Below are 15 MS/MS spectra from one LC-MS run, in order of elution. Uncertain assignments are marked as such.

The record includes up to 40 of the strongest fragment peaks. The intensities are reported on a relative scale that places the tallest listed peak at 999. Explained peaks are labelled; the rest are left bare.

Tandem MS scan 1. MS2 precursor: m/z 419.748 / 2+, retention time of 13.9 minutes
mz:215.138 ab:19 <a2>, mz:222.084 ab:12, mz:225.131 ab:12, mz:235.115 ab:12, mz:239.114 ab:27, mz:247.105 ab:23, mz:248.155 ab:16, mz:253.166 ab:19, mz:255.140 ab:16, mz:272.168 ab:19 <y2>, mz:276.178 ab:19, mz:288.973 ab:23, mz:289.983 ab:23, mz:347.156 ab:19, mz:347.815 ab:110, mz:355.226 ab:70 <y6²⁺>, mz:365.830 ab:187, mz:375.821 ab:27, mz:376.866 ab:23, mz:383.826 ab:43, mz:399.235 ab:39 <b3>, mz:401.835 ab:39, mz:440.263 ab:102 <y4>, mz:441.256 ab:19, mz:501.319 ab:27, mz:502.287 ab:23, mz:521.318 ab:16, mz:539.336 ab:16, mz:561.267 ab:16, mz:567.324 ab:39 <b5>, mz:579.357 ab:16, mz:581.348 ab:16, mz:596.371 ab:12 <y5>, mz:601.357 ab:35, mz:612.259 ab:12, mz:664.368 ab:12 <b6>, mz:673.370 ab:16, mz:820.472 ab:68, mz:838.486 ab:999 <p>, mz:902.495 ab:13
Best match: ELRPAPR
Match confidence: 90%
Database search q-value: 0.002

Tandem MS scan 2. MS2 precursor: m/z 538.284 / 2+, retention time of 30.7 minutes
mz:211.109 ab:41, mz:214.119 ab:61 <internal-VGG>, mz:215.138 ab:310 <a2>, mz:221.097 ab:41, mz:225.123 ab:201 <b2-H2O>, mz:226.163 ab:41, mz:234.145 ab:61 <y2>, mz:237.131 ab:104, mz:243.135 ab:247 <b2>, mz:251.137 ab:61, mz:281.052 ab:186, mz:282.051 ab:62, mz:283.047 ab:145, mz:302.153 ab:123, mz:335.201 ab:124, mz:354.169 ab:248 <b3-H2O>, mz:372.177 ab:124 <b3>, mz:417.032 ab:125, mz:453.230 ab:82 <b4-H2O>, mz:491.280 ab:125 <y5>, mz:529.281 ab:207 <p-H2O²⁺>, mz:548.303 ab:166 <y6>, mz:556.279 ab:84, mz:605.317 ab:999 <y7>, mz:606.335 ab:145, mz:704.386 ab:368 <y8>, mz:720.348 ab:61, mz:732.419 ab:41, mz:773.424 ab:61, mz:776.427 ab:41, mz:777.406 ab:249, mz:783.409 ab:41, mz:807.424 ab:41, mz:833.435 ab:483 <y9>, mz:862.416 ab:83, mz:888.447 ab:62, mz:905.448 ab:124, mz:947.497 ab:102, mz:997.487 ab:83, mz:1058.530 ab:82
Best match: ELEVGGGVTSK
Match confidence: 99%
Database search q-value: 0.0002
Organism: Oncorhynchus mykiss

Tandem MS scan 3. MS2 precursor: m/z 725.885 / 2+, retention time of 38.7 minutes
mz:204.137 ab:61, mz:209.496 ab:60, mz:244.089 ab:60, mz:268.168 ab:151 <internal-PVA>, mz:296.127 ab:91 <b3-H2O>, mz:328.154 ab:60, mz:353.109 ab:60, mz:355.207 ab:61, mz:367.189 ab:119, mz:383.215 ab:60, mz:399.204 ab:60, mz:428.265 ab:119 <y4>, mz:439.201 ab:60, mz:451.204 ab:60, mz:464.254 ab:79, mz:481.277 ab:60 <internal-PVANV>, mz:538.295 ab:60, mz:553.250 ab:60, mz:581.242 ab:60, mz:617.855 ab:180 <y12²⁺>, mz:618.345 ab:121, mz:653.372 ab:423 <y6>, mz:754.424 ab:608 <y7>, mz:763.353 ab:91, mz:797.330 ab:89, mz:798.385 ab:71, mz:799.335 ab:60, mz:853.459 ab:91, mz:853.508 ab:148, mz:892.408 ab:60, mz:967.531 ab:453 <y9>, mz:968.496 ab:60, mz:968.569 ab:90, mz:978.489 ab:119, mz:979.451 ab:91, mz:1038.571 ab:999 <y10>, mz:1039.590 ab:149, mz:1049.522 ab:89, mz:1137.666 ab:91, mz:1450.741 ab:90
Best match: ESPVANVTPQGPVR
Match confidence: 90%
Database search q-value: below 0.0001

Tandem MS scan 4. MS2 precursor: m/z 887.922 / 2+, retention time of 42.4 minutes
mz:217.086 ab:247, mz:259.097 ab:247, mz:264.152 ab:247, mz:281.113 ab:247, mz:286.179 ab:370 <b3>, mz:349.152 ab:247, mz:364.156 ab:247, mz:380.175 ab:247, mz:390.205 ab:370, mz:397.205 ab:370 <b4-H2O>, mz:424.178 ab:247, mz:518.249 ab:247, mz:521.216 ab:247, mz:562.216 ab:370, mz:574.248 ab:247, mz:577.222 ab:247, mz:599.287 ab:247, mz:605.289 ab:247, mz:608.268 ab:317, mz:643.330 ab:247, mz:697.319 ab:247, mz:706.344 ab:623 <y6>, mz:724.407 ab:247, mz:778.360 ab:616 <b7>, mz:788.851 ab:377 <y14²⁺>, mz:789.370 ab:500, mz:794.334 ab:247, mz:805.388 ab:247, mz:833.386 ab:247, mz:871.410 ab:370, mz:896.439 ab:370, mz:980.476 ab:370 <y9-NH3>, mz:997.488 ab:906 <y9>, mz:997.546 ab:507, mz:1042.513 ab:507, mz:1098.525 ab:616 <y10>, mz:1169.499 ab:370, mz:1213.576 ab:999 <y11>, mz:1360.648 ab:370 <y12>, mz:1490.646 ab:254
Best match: VVSEFDTPGHTQSWGK
Match confidence: 90%
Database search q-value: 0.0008

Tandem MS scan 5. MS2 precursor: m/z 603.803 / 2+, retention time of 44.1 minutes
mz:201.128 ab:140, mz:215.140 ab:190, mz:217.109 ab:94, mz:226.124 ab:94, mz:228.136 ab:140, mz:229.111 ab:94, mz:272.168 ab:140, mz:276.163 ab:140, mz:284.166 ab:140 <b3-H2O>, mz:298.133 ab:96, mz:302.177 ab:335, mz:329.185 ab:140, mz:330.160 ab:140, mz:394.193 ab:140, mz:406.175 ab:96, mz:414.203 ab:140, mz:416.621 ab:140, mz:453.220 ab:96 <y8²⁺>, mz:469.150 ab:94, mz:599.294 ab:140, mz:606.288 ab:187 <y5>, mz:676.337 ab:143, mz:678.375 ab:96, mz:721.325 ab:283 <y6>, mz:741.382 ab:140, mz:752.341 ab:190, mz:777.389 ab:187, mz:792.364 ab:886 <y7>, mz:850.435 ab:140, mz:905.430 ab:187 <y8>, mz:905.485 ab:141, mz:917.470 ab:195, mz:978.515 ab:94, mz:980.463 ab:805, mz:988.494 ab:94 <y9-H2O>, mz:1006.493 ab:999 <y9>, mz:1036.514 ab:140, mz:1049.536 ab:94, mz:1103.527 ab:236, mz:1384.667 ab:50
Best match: SITIADC[+57.0215]GELK
Match confidence: 90%
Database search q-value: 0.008

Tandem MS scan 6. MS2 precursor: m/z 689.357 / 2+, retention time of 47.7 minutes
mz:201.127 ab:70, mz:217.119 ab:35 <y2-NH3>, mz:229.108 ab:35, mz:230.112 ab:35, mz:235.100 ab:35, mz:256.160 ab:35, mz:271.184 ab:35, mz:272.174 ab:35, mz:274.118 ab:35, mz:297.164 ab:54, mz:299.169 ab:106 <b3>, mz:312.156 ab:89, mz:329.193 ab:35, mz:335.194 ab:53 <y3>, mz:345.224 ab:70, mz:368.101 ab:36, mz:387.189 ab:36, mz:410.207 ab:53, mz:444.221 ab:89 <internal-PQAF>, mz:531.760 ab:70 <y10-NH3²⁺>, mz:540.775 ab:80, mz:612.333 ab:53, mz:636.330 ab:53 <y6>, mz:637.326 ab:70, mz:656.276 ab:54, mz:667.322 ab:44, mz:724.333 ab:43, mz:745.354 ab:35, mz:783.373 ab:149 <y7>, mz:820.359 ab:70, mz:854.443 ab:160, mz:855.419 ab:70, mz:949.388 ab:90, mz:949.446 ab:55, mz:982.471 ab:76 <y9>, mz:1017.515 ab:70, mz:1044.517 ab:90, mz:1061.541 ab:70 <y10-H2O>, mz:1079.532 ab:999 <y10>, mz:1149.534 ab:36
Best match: ANIPQAFSVDTSK
Match confidence: 90%
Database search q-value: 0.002

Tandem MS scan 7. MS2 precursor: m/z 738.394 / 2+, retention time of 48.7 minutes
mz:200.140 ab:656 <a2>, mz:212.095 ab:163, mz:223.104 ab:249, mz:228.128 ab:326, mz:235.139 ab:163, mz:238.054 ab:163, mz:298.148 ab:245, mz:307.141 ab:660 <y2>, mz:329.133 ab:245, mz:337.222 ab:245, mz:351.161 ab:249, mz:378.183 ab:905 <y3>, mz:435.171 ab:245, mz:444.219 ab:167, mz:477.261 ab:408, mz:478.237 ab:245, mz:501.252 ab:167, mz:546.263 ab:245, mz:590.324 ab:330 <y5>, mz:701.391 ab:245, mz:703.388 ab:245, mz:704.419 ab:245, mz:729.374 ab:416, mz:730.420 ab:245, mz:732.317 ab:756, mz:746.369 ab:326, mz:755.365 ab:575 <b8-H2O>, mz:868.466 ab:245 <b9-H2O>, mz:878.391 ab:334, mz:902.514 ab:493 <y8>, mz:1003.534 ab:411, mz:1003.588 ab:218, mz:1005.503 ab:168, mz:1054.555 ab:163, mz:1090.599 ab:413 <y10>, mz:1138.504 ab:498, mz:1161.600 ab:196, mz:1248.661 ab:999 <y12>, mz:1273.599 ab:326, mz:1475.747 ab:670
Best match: QVSASTAQLLVAC[+57.0215]K
Match confidence: 90%
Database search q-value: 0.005

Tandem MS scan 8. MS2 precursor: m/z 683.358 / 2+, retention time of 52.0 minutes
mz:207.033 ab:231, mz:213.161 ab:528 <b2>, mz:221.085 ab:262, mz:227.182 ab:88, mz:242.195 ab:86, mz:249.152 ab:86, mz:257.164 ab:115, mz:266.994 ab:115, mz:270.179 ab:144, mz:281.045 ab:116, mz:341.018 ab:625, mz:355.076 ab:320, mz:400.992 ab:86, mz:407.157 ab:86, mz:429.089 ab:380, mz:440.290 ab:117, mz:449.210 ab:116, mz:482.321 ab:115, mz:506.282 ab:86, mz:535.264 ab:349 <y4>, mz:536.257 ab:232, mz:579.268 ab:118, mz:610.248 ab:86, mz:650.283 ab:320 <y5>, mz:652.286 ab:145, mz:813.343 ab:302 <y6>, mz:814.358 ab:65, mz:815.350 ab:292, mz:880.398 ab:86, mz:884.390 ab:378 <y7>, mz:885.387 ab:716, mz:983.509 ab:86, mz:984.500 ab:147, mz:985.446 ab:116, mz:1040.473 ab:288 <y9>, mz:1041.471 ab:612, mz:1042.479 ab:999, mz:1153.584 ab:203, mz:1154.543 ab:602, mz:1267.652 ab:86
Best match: VIIGVAYDC[+57.0215]VEK
Match confidence: 99%
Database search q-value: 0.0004
Organism: Oncorhynchus mykiss

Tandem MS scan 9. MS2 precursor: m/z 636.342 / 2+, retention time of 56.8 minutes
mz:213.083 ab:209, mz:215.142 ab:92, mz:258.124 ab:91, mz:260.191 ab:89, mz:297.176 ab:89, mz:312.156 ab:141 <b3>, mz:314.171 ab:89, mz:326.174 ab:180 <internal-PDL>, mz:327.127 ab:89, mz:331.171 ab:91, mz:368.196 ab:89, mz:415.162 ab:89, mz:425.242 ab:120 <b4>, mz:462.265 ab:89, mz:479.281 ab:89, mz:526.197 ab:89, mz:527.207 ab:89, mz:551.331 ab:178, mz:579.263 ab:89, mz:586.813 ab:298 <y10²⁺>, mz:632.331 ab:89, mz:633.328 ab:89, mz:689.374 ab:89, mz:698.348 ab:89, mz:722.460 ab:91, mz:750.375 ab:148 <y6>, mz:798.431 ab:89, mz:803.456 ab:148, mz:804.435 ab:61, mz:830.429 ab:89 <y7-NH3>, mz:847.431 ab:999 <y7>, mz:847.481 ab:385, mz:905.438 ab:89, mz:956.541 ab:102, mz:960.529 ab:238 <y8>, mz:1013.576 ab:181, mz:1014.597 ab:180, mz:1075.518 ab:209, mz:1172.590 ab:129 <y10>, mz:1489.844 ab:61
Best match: VPDLPINNFSR
Match confidence: 90%
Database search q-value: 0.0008

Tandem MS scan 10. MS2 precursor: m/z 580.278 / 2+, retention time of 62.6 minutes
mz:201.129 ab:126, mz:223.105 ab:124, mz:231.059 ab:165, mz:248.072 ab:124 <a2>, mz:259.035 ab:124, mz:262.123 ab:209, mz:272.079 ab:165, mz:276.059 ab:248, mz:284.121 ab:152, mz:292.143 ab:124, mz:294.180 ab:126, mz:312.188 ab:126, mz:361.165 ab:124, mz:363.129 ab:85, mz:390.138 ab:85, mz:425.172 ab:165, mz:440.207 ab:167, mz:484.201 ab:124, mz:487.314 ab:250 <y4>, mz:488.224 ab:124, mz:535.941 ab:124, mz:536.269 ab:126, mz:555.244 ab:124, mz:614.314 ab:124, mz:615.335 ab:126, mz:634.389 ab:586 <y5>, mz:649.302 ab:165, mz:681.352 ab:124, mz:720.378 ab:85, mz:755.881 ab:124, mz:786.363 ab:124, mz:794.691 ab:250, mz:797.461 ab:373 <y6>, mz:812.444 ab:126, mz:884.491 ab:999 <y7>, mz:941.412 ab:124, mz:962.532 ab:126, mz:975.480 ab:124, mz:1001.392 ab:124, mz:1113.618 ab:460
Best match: DC[+57.0215]SYFNLIK
Match confidence: 90%
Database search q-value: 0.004

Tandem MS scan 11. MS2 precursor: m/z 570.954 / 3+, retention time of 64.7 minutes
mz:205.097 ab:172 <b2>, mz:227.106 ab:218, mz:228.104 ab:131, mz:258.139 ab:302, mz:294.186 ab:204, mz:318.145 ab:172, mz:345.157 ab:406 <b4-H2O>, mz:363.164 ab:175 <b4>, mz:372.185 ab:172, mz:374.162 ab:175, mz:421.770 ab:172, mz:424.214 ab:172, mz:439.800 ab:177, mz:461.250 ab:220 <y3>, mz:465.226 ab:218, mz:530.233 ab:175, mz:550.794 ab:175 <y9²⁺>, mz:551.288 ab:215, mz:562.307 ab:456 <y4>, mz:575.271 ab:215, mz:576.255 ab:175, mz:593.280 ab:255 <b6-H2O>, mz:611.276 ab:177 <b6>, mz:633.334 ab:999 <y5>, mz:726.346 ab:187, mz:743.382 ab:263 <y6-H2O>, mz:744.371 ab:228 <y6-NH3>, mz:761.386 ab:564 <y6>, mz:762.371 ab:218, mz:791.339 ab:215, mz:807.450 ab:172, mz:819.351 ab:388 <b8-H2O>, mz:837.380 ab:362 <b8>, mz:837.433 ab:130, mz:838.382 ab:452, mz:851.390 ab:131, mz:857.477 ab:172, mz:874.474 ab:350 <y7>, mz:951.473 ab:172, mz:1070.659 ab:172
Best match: FGASFTPEIQATWQK
Match confidence: 99%
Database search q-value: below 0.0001

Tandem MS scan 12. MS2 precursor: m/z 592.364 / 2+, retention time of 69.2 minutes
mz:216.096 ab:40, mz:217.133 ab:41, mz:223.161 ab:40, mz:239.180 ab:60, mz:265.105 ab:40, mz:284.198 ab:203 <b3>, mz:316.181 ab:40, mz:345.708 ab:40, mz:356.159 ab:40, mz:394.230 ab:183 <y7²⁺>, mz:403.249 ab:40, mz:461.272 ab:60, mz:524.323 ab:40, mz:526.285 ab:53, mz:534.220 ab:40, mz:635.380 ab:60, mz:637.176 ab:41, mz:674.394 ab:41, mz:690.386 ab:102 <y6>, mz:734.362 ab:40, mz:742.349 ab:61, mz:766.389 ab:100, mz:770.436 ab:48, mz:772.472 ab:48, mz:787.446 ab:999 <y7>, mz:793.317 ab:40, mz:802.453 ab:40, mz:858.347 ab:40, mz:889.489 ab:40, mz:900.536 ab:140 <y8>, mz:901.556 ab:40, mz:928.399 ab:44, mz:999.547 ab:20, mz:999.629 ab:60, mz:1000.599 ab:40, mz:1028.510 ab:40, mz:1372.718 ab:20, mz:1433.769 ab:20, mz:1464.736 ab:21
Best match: LAVIPPAFSIR
Match confidence: 80%

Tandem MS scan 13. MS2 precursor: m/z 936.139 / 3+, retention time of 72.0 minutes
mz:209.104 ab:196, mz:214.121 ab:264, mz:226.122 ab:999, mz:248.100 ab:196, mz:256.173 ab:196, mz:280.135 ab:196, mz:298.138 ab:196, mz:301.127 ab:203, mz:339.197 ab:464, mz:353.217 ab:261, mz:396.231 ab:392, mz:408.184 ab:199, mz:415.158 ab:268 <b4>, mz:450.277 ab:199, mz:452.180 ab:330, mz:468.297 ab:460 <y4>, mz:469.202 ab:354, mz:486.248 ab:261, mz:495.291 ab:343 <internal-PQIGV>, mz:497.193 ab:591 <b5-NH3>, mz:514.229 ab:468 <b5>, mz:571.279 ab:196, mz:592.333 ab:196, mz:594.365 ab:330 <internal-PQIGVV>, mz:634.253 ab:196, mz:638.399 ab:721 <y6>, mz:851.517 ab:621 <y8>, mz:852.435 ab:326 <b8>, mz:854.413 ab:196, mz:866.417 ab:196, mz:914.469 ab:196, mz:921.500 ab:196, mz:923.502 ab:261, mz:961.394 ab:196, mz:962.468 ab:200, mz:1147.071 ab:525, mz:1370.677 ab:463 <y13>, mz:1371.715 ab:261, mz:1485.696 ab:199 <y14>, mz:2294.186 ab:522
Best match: GNENVPQIGVVITDGESMDNVGLHALK
Match confidence: 90%
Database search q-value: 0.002
Organism: Oncorhynchus mykiss

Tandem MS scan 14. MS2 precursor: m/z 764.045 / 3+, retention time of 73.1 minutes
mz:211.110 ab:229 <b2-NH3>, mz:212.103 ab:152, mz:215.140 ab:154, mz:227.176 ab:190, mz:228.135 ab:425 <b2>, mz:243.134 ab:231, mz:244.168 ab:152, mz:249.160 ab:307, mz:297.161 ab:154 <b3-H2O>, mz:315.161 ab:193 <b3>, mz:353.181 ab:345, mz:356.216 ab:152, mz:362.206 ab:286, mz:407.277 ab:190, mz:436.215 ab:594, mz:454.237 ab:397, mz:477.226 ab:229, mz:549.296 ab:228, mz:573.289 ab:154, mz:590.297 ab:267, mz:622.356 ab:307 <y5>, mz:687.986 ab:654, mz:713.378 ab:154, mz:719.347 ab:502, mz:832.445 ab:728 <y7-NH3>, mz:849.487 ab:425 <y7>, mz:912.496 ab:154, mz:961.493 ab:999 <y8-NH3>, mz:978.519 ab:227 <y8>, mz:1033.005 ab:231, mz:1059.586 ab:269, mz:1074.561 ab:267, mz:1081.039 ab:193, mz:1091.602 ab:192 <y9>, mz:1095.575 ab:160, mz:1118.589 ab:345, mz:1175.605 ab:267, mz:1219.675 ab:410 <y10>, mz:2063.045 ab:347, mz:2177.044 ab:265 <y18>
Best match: INSSTMNWHQLENITNFIK
Match confidence: 90%
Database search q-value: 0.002

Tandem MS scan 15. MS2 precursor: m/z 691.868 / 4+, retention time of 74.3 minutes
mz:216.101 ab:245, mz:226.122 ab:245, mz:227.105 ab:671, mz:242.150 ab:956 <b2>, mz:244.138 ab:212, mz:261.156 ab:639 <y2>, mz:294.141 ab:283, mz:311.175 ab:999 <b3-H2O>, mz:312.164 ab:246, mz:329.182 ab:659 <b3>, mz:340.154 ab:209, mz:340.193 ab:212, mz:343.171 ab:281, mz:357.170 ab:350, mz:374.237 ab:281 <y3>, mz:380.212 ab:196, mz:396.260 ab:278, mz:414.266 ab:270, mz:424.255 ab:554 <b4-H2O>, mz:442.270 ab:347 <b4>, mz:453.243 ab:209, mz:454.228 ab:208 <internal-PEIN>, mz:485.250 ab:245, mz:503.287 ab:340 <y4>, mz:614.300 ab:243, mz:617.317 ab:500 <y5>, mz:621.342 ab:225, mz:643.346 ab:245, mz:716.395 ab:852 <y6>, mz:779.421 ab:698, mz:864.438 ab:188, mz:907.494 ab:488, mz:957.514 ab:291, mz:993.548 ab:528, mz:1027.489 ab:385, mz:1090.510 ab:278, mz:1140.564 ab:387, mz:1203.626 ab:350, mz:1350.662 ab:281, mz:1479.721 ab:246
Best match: LQSIPEINEQLEHLYLQVNEINK
Match confidence: 90%
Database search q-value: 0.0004

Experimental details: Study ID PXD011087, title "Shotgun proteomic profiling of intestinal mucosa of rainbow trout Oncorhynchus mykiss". organism=Oncorhynchus mykiss. Recorded for this sample: material: posterior intestinal mucosa; treatment: mock exposure (sterile tryptic soya broth); time: 3 days post exposure; extract: FASP tryptic digest. Peptides were produced with trypsin as the protease. Instrument = TripleTOF 5600.